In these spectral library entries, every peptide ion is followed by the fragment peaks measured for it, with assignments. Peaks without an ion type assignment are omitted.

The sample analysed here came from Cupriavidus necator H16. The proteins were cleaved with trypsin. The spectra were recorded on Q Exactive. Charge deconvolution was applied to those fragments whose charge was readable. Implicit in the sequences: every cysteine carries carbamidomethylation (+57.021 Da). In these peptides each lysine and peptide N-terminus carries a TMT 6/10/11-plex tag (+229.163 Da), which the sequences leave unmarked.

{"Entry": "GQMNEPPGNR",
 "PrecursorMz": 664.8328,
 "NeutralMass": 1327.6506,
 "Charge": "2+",
 "ions": [[101.0720, 0.03, "Q immonium"], [102.0562, 0.05, "E immonium"], [104.0538, 0.03, "M immonium"], [112.0881, 0.08, "R-NH3 immonium"], [155.0828, 0.03, "internal-PG"], [157.1094, 0.03, "y_1-H2O"], [158.0937, 0.06, "y_1-NH3"], [175.1202, 0.28, "y_1"], [230.1718, 0.50, "tag ion"], [244.0943, 0.03, "internal-NE"], [252.1365, 0.03, "internal-PPG"], [259.1984, 0.04, "a_1"], [269.1264, 0.05, "internal-PGN"], [272.1376, 0.05, "y_2-NH3"], [287.1936, 0.14, "b_1"], [366.1789, 0.08, "internal-PPGN"], [387.2571, 0.08, "a_2"], [415.2530, 0.22, "b_2"], [426.2122, 0.13, "y_4-NH3"], [443.2390, 0.07, "y_4"], [518.2979, 0.06, "a_3"], [523.2653, 0.28, "y_5-NH3"], [540.2916, 1.00, "y_5"], [546.2931, 0.15, "b_3"], [632.3422, 0.05, "a_4"], [651.3248, 0.03, "y_6-H2O"], [655.8304, 0.04, "prec-H2O^2"], [660.3361, 0.36, "b_4"], [761.3834, 0.35, "a_5"], [772.3505, 0.03, "b_5-NH3"], [783.3741, 0.04, "y_7"], [789.3793, 0.57, "b_5"], [886.4300, 0.04, "b_6"], [914.4203, 0.05, "y_8"]]}
Estimated probability: 99%

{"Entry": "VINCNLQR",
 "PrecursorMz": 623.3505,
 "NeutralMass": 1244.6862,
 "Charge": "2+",
 "ions": [[101.0721, 0.17, "Q immonium"], [112.0880, 0.09, "R-NH3 immonium"], [158.0936, 0.19, "y_1-NH3"], [175.1203, 0.75, "y_1"], [230.1719, 0.89, "tag ion"], [286.1524, 0.05, "y_2-NH3"], [301.2457, 0.15, "a_1"], [329.2406, 0.20, "b_1"], [389.1288, 0.04, "internal-NCN"], [556.3677, 0.10, "b_3"], [716.4007, 0.16, "b_4"], [802.4492, 0.04, "a_5"], [804.3817, 0.08, "y_6"], [830.4419, 0.20, "b_5"], [917.4670, 0.18, "y_7"], [943.5195, 0.06, "b_6"], [1245.7002, 1.00, "prec"]]}
Estimated probability: 99%